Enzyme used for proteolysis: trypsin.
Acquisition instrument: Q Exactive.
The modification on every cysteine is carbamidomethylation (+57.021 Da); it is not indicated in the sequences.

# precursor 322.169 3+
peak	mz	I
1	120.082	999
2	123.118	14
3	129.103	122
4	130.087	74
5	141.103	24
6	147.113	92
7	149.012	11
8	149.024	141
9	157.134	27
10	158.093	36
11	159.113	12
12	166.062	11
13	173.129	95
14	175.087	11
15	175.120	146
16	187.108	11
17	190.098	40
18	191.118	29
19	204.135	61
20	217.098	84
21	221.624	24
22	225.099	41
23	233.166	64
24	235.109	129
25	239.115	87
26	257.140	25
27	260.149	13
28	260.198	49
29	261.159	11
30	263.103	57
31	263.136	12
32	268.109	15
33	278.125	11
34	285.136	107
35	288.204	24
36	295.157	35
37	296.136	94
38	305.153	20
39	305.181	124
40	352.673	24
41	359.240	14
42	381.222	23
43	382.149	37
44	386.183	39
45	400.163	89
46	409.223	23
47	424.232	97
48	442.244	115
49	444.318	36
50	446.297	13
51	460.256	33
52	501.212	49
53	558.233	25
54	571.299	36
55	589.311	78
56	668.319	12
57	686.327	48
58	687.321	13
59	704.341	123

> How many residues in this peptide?
The peptide has 8 residues.

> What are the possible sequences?
LFDFHTGK
Posterior probability: 0.99

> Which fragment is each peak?
120.082: immonium F
129.103: y_1-H2O
130.087: y_1-NH3
147.113: y_1
187.108: y_2-NH3
204.135: y_2
221.624: y_4^2
233.166: a_2
235.109: internal-FD-CO
239.115: internal-HT
257.140: internal-FH-CO
261.159: b_2
263.103: internal-FD
278.125: internal-HTG-H2O
285.136: internal-FH
295.157: y_5^2
296.136: internal-HTG
305.181: y_3
352.673: y_6^2
386.183: internal-FHT
400.163: internal-DFH
424.232: y_4-H2O
442.244: y_4
501.212: internal-DFHT
571.299: y_5-H2O
589.311: y_5
686.327: y_6-H2O
687.321: y_6-NH3
704.341: y_6

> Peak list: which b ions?
b2.

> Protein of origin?
Serine-threonine kinase receptor-associated protein (At3g15610, A0A384KUR2), residues 254 to 261; it is shared, with other genes numbering 1.

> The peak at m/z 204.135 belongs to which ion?
The ion y_2 accounts for m/z 204.135: the last 2 residues (GK), charge 1+.